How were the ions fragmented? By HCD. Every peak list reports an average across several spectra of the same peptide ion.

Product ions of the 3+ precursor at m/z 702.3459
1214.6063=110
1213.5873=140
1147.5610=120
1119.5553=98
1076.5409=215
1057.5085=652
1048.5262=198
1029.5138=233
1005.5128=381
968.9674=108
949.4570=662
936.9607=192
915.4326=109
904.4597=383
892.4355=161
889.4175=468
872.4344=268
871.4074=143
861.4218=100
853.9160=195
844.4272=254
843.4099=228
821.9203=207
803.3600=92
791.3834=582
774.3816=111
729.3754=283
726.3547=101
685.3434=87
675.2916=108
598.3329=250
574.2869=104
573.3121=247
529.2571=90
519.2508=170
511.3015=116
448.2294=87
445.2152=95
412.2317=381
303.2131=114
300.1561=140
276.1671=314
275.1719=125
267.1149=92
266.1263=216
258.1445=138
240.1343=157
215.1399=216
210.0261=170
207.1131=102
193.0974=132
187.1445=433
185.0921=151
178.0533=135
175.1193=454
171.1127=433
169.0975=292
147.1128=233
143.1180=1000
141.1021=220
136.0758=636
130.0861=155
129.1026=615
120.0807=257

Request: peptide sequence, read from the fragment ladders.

The precursor at m/z 702.3459, charge 3+, has a neutral mass of 2104.016 Da.

Reading from the C-terminal end, the y series starts at water plus a proton (19.018):
y1 147.1128: +128.0950 = K
y2 275.1719: +128.0591 = Q
y3 412.2317: +137.0598 = H
y4 511.3015: +99.0698 = V
y5 598.3329: +87.0314 = S
y6 729.3754: +131.0425 = M
y7 892.4355: +163.0601 = Y
y8 949.4570: +57.0215 = G
y9 1048.5262: +99.0692 = V
y10 1119.5553: +71.0291 = A
Step from the last y ion to MH+: 985.47 = an open gap

The b ions, taken from the N-terminus, build up from a proton (1.007):
b? 448.2294: +447.2221 = an open gap
b? 774.3816: +326.1522 = an open gap
b? 889.4175: +115.0359 = a gap consistent with D
b? 1057.5085: +168.0910 = tentatively A + P, order unknown
b? 1213.5873: +156.0788 = tentatively G + V, order unknown

Across the two ladders, b 889.4175 to the complement of y 1119.5553: 97.06 = P

Reading, N- to C-terminus: {447.2221}{326.1522}{115.0359}PAVGYMSVHQK (unresolved stretches are given as masses).

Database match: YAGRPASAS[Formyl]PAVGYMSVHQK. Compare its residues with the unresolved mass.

- YAGR: calculated 447.223, observed 447.2221
- PASA: calculated 326.159, observed 326.1522
- S[Formyl]: calculated 115.027, observed 115.0359
The peptide's calculated mass is 2104.016 Da.

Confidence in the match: 95%
Labelled peaks: y1 at 147.1128; y2 at 275.1719; y3 at 412.2317; y4 at 511.3015; y5 at 598.3329; y6 at 729.3754; y7 at 892.4355; y8 at 949.4570; y9 at 1048.5262; y10 at 1119.5553; b4 at 448.2294; b8 at 774.3816; b9 at 889.4175; b9(2+) at 445.2152; b11 at 1057.5085; b11(2+) at 529.2571; b13 at 1213.5873; y1-H2O at 129.1026; y1-NH3 at 130.0861; y2-NH3 at 258.1445; b7-H2O at 685.3434; b9-H2O at 871.4074; a2 at 207.1131; a9 at 861.4218; a11 at 1029.5138; imm Y at 136.0758; b13 iso1 at 1214.6063